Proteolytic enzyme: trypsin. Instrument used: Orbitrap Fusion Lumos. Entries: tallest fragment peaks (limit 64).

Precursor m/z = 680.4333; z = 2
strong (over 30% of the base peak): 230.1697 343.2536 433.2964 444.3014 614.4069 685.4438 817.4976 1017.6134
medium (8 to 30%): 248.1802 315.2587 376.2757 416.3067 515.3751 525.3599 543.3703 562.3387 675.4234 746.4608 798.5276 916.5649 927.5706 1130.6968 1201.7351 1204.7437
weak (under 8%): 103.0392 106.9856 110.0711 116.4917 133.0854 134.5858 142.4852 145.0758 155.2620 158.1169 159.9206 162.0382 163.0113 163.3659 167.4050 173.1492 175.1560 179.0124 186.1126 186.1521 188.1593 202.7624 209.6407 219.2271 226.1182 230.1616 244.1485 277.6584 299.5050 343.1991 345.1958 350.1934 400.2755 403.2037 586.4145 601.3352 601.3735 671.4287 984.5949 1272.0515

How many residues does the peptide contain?
9 residues long.

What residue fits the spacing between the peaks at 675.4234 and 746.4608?
The gap comes to 71.0374. The residue that fits is alanine (A), residue mass 71.0371.

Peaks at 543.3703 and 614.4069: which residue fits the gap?
The gap equals 71.0366 and corresponds to alanine (A), which has a residue mass of 71.0371.

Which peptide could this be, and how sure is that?
[TMT6plex]-LTVAALEGK[TMT6plex]
Posterior probability: 99%
Other contenders: n/a

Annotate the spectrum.
intact tag = 230.1697, y2 = 433.2964, b2 = 444.3014, y6 = 817.4976, b5 = 685.4438, b1 = 343.2536, b4 = 614.4069, y8 = 1017.6134, a1 = 315.2587, y5 = 746.4608, y3 = 562.3387, b6 = 798.5276, b3 = 543.3703, b7 = 927.5706, y4 = 675.4234, y1 = 376.2757, y7 = 916.5649, a3 = 515.3751, a2 = 416.3067, b3-H2O = 525.3599, precursor-H2O²⁺ = 671.4287, b8 = 984.5949, a4 = 586.4145, int TVAA = 343.1991